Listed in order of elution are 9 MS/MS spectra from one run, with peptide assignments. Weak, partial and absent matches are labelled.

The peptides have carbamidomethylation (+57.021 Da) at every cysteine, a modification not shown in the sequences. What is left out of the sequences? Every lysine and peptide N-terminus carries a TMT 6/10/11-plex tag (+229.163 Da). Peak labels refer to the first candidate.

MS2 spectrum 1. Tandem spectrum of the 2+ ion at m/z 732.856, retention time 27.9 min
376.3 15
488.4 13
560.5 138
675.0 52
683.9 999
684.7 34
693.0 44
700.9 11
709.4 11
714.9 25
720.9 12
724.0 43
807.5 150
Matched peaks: none made
Matches: unknown

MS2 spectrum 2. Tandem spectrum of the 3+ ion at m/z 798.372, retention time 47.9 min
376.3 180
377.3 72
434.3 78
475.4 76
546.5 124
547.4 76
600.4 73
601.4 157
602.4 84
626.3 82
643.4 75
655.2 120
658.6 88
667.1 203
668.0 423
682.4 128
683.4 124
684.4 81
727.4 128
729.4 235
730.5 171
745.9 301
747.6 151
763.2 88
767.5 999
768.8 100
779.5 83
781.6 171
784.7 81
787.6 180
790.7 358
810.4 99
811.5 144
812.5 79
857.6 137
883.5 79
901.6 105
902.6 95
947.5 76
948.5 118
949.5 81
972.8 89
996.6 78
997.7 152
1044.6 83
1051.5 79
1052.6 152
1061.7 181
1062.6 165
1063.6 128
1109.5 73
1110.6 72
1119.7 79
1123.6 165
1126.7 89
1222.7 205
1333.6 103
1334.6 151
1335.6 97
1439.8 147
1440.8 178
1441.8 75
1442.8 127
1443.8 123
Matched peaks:
434.3: y3 +CVR
682.4: y5 +TF
810.4: y6 +Q
947.5: y7 +H
667.1: y10²⁺ +PQC
600.4: b3 +EQL
729.4: b4 +E
901.6: b6 +AT
1061.7: b7 +C
883.5: b6-H2O
1044.6: b7-NH3
1051.5: b15-H2O²⁺
Matches:
1) EQLEATCPQCHQTFCVR [0.85]

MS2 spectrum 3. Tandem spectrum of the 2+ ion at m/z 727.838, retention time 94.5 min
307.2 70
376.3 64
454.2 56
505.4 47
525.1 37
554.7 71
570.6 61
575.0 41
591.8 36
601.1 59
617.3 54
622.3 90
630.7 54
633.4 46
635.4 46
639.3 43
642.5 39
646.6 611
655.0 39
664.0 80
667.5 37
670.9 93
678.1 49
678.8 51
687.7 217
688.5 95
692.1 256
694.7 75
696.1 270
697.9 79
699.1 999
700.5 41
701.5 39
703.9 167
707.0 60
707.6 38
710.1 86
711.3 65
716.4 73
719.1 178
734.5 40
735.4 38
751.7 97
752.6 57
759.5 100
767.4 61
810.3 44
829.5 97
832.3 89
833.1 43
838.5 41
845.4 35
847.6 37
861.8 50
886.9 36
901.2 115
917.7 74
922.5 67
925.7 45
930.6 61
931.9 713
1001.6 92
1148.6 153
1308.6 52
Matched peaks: none made
Matches: no confident match

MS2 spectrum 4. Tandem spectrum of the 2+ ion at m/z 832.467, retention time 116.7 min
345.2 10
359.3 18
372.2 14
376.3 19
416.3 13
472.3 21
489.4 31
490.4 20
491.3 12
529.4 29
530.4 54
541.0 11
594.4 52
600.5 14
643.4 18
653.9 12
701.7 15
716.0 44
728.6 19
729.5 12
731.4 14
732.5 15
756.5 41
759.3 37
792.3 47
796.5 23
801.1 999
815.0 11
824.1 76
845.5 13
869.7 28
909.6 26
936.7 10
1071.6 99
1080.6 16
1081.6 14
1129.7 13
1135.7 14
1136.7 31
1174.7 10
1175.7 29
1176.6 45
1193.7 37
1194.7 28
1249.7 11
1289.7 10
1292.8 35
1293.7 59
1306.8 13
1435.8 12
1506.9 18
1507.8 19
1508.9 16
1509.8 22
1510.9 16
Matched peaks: none made
Matches: none found

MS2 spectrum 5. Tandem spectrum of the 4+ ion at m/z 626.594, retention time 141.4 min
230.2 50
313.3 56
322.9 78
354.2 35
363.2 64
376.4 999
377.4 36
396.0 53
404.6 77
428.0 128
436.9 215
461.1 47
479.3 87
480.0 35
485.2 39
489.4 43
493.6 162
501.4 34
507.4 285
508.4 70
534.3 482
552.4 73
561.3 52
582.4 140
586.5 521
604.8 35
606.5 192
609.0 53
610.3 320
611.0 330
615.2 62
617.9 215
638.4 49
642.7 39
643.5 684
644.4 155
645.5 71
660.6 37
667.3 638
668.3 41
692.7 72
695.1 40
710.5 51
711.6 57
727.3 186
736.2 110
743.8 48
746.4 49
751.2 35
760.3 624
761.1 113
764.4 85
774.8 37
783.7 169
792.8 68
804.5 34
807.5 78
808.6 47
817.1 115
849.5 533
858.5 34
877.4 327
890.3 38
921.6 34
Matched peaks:
376.4: y1 +K
507.4: y2 +M
711.6: y10²⁺
760.3: y11²⁺ +P
501.4: b3 +LAS
638.4: b4 +H
436.9: b6²⁺ +SM[Oxidation]
493.6: b7²⁺ +L
736.2: b12²⁺
727.3: b12-H2O²⁺
783.7: b13-H2O²⁺
377.4: y1+i
508.4: y2+i
Matches:
1) LASHSM[Oxidation]LPSDVSILYHMK [0.95]

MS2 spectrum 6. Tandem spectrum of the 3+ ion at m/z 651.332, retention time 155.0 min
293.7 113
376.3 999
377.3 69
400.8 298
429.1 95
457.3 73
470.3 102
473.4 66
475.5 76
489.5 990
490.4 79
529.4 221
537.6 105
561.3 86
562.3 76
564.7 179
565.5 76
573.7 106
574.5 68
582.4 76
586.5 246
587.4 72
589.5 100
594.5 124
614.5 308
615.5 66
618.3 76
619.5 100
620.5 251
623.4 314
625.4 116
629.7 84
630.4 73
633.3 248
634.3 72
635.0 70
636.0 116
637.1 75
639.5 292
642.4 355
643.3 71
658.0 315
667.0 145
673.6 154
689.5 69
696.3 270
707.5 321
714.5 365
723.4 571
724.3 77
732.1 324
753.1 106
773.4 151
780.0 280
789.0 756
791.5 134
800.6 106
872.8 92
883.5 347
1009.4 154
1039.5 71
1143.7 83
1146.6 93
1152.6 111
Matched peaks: none made
Matches: no peptide assigned

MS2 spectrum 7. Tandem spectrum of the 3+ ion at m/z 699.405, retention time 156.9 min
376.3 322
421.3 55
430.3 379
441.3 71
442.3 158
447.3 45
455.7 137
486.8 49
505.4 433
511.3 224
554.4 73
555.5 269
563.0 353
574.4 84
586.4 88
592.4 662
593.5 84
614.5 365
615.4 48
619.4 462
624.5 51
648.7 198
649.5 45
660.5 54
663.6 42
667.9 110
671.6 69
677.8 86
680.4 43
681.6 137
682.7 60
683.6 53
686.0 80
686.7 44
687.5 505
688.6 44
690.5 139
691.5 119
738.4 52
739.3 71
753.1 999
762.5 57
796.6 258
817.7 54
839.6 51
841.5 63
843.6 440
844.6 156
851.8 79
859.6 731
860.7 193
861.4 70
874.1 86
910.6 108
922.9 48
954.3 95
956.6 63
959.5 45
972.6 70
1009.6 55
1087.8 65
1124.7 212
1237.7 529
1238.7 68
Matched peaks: none made
Matches: no peptide assigned

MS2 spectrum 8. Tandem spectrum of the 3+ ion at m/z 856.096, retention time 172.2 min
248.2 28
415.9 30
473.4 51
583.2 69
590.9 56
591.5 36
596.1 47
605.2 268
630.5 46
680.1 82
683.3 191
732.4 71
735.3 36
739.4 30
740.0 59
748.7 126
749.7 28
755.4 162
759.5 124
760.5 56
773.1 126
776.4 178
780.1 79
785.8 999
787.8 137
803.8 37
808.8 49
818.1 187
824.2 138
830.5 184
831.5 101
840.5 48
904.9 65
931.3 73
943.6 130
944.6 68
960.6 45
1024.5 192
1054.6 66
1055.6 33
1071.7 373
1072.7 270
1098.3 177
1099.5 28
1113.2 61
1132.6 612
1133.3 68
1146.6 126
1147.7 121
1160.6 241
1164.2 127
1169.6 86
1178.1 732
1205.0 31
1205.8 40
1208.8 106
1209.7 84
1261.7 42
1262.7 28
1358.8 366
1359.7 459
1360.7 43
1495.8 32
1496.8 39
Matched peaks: none made
Matches: no confident match

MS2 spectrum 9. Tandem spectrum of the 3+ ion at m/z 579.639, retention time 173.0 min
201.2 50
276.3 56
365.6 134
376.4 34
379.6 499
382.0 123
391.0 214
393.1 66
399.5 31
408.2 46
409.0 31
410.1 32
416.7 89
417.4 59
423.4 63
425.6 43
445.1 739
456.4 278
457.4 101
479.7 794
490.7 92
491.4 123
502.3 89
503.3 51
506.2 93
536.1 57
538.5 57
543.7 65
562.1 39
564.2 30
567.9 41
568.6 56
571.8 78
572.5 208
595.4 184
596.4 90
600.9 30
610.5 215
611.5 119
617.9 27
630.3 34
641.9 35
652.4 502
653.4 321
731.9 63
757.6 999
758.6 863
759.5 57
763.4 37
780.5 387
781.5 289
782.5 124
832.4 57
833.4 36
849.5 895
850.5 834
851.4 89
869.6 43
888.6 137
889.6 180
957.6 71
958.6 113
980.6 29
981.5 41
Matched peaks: none made
Matches: unidentified

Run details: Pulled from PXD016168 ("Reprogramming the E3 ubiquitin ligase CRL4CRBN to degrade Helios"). Derived from Homo sapiens. Recorded for this sample: run type: fraction series; strain: Jurkat; material: cells; health: T-cell acute lymphoblastic leukemia cell line; time: 4 hours; tmt channels: vehicle (DMSO) x3, ALV1 1 µM, ALV2 1 µM; fraction: 15. The peptides come from proteins digested with trypsin. Fragmentation by CID; spectra measured on Orbitrap Fusion Lumos. Fragment tolerance: 0.5 m/z.